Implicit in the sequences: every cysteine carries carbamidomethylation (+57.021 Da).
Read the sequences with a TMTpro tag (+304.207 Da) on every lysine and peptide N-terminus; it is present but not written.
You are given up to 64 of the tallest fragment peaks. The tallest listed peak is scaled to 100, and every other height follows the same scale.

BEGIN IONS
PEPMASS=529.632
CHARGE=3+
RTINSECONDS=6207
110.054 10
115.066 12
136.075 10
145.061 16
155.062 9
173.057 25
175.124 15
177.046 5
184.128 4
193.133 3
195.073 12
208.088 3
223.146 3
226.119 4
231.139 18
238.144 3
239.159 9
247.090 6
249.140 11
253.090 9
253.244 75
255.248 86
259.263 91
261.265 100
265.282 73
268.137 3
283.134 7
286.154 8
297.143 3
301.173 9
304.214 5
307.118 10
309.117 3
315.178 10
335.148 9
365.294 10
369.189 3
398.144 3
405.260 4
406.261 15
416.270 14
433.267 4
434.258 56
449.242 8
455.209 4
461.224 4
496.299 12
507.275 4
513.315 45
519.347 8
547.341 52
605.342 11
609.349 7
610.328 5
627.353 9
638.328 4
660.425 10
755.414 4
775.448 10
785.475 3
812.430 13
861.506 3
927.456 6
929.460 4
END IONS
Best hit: ELLDGGANPLQR
Posterior probability: 99%
PTMs: only the fixed ones; Formula: C62[13C]7H116N18[15N]2O22; Share of listed intensity explained: 24%; Backbone bonds with an ion: 7 of 11; Residues whose order the peaks leave open: G6-A7, P9-R12
Fragment matches:
434.26 → b1
547.34 → b2
513.32 → y4
406.26 → a1
812.43 → y8
660.43 → b3
775.45 → b4
627.35 → y5
286.15 → y2-NH3
519.35 → a2
927.46 → y9
610.33 → y5-NH3
755.41 → y7

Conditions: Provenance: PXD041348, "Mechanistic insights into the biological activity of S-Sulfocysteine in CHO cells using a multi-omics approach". The sample analysed here came from Cricetulus griseus. Sample details: run type: fraction series; strain: CHO-K1 GS; material: cells; extract: tryptic peptides, high pH reversed-phase fraction; fraction: fraction 2. Digestion: trypsin. Instrument of acquisition: timsTOF Pro.